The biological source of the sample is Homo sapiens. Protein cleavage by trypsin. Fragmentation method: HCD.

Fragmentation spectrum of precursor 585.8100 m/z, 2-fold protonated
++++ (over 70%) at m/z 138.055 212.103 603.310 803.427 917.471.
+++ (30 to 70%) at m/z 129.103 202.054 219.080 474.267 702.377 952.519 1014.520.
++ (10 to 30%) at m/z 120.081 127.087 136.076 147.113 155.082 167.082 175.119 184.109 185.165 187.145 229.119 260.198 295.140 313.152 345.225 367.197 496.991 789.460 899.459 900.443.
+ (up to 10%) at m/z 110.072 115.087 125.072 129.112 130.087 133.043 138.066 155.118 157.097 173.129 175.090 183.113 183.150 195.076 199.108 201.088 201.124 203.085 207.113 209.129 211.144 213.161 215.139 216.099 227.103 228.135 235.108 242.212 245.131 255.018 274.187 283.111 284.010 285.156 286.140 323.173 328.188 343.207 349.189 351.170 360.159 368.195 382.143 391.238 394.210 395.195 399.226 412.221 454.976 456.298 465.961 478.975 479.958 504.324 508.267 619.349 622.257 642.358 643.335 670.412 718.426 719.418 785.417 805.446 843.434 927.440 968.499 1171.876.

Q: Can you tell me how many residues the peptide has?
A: The peptide is 10 residues long.

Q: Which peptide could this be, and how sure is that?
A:
#1 (carb)-IPNTVEEAVR	0.99

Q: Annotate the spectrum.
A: 175.119 -> y1; 274.187 -> y2; 345.225 -> y3; 474.267 -> y4; 603.310 -> y5; 702.377 -> y6; 803.427 -> y7; 917.471 -> y8; 1014.520 -> y9; 157.097 -> b1; 368.195 -> b3; 785.417 -> y7-H2O; 899.459 -> y8-H2O; 900.443 -> y8-NH3; 351.170 -> b3-NH3; 129.103 -> a1; 173.129 -> internal TV-CO; 183.113 -> internal TV-H2O; 184.109 -> internal PN-CO; 201.088 -> internal EA; 201.124 -> internal TV; 212.103 -> internal PN; 216.099 -> internal NT; 229.119 -> internal VE; 295.140 -> internal PNT-H2O; 313.152 -> internal PNT; 412.221 -> internal PNTV

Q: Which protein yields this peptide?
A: Cleavage stimulation factor subunit 3 (CSTF3, Q12996), residues 648 to 657.

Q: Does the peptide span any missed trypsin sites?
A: None.

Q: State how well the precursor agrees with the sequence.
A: The m/z should be 585.8093 in theory, so the error is +1.2 ppm.

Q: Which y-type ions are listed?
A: y1, y2, y3, y4, y5, y6, y7, y8 and y9.